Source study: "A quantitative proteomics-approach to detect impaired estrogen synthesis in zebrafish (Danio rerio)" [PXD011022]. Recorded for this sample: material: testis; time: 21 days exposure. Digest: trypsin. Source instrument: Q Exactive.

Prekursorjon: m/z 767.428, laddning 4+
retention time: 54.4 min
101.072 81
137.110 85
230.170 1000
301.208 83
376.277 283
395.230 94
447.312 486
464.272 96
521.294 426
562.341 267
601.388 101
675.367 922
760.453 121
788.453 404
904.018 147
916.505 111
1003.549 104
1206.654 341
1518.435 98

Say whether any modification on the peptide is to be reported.
Yes. Modification list: a TMT 6/10/11-plex tag on the N-terminus, a TMT 6/10/11-plex tag on K15 and a TMT 6/10/11-plex tag on K24.

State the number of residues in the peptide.
24 residues.

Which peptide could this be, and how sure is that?
* [TMT6plex]-AYGPGLQSSGLSVGK[TMT6plex]PAEFTVDAK[TMT6plex] | 99%

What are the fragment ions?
{"230.17": "whole tag", "675.37": "b5", "447.31": "y2", "521.29": "b3", "788.45": "b6", "1206.65": "y9", "376.28": "y1", "562.34": "y3", "904.02": "y13^2", "760.45": "a6", "916.51": "b7", "1003.55": "b8", "601.39": "int. SVGK[TMT6plex]", "464.27": "b2", "301.21": "b1", "101.07": "imm Q"}

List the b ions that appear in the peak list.
b1, b2, b3, b5, b6, b7 and b8.

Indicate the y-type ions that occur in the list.
y1, y2, y3, y9 and y13.